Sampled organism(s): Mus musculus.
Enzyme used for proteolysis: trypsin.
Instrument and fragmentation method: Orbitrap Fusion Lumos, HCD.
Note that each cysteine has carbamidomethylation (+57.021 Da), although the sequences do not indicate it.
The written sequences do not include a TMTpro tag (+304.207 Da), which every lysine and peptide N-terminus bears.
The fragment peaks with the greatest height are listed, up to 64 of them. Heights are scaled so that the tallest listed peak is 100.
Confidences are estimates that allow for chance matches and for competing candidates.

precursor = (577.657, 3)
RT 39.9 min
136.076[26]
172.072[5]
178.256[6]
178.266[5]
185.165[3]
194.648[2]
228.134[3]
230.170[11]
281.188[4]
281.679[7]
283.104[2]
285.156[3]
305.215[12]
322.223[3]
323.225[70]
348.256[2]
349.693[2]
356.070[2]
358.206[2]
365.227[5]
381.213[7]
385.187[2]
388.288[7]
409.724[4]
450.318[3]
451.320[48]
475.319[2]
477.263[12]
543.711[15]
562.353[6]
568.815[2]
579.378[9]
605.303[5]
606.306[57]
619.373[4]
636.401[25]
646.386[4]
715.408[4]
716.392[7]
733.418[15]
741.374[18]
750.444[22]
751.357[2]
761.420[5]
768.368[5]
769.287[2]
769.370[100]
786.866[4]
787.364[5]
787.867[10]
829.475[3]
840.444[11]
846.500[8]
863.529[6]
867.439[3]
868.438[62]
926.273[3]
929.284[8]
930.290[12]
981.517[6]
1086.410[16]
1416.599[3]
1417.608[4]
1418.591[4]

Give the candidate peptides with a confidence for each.
#1 GDEYVINGQK (0.99)

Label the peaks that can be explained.
451.320 = y1 | 579.378 = y2 | 636.401 = y3 | 750.444 = y4 | 863.529 = y5 | 477.263 = b2 | 606.306 = b3 | 769.370 = b4 | 868.438 = b5 | 981.517 = b6 | 562.353 = y2-NH3 | 281.679 = y2-NH3^2+ | 619.373 = y3-NH3 | 733.418 = y4-NH3 | 846.500 = y5-NH3 | 751.357 = b4-H2O | 741.374 = a4 | 840.444 = a5 | 172.072 = NG internal | 228.134 = IN internal | 285.156 = ING internal | 136.076 = imm(Y) | 305.215 = cleaved tag

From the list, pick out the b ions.
b2, b3, b4, b5 and b6.

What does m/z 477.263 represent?
Ion b2 is the peak at m/z 477.263: the first 2 residues (GD), charge 1+.